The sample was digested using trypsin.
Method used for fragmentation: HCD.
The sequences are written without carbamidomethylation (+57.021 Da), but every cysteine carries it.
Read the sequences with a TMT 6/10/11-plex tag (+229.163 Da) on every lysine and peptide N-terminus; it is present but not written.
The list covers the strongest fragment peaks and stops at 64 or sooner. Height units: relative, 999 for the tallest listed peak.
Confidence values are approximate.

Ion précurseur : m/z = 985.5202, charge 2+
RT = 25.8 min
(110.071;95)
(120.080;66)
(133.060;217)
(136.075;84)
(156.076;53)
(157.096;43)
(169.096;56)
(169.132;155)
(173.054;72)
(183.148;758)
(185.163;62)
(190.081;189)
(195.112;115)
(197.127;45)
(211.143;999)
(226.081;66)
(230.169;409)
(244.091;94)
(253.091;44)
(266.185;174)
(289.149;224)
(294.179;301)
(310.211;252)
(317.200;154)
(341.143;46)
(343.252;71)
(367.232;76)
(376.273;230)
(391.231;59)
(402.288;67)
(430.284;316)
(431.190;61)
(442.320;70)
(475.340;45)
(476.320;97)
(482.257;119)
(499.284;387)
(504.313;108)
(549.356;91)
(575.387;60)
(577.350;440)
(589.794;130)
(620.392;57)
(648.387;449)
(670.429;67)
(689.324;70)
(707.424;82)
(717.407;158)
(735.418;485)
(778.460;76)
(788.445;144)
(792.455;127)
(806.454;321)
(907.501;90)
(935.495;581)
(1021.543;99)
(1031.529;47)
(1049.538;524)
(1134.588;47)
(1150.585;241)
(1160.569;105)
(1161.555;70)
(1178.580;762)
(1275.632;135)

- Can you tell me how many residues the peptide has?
  17 residues in total.

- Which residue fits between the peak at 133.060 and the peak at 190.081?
  They sit 57.021 apart, and that matches glycine (G) (residue mass 57.021).

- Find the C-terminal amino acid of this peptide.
  That is asparagine (N).

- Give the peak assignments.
  211.143 (PL internal) | 1178.580 (b9) | 183.148 (PL-28 internal) | 935.495 (b7) | 1049.538 (b8) | 735.418 (b5) | 648.387 (b4) | 577.350 (b3) | 230.169 (cleaved tag) | 499.284 (y5) | 806.454 (b6) | 430.284 (b2) | 294.179 (PPV internal) | 310.211 (VPL internal) | 1150.585 (a9) | 289.149 (y3) | 133.060 (y1) | 190.081 (y2) | 717.407 (b5-18) | 169.132 (PV-28 internal) | 317.200 (b1) | 788.445 (b6-18) | 1275.632 (b10) | 792.455 (y8) | 482.257 (y5-17) | 195.112 (PP internal) | 504.313 (PPVPL internal) | 1160.569 (b9-18) | 1021.543 (a8) | 244.091 (EN internal) | 549.356 (a3) | 907.501 (a7) | 707.424 (a5) | 778.460 (a6) | 367.232 (PLVG internal) | 173.054 (y2-17) | 1161.555 (b9-17) | 402.288 (a2) | 226.081 (EN-18 internal) | 120.080 (immonium F) | 391.231 (PPVP internal) | 620.392 (a4) | 1031.529 (b8-18) | 341.143 (NEP internal) | 197.127 (PV internal) | 157.096 (VG internal)

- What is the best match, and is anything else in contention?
  SLFASAENEPPVPLVGN, 99%

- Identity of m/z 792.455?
  m/z 792.455, ion y8, the last 8 residues (PPVPLVGN), charge 1+.

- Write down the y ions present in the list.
  y1, y2, y3, y5 and y8.